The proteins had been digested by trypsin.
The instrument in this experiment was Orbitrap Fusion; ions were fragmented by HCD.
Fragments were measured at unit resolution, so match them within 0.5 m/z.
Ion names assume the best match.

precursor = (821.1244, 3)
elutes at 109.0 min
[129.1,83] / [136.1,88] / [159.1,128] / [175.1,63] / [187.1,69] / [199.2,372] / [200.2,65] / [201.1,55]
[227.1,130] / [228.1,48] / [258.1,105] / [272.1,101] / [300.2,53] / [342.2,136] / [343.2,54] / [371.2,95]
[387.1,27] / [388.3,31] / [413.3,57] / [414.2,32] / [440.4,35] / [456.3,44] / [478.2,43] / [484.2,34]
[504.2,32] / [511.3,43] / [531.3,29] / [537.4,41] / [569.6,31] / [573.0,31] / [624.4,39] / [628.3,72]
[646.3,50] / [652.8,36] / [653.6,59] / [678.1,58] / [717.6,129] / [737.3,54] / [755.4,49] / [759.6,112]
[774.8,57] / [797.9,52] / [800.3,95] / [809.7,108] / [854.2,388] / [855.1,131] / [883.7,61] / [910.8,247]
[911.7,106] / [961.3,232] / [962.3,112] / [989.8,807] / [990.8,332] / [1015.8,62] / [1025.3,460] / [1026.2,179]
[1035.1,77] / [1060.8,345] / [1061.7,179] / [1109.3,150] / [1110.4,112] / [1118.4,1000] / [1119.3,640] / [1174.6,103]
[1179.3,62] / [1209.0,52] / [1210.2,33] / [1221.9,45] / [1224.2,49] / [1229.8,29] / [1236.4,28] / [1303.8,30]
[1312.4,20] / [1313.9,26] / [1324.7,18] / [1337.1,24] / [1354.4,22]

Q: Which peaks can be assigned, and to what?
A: 175.1 [y_1 +R]; 387.1 [y_3 +LV]; 646.3 [y_6 +GMA]; 809.7 [y_7 +Y]; 717.6 [y_12²⁺]; 854.2 [y_15²⁺ +GTD]; 910.8 [y_16²⁺ +L]; 961.3 [y_17²⁺ +T]; 989.8 [y_18²⁺ +G]; 1025.3 [y_19²⁺ +A]; 1060.8 [y_20²⁺ +A]; 1118.4 [y_21²⁺ +D]; 227.1 [b_2 +LI]; 342.2 [b_3 +D]; 413.3 [b_4 +A]; 484.2 [b_5 +A]; 755.4 [b_8 +GTL]; 628.3 [y_6-H2O]; 1109.3 [y_21-H2O²⁺]; 624.4 [b_7-H2O]; 199.2 [a_2]; 1174.6 [y_22²⁺ or y_10-NH3]; 136.1 [Y immonium]

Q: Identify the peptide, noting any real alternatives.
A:
#1 LIDAAGTLGTDELRLLYGMALVR (firm, 99%)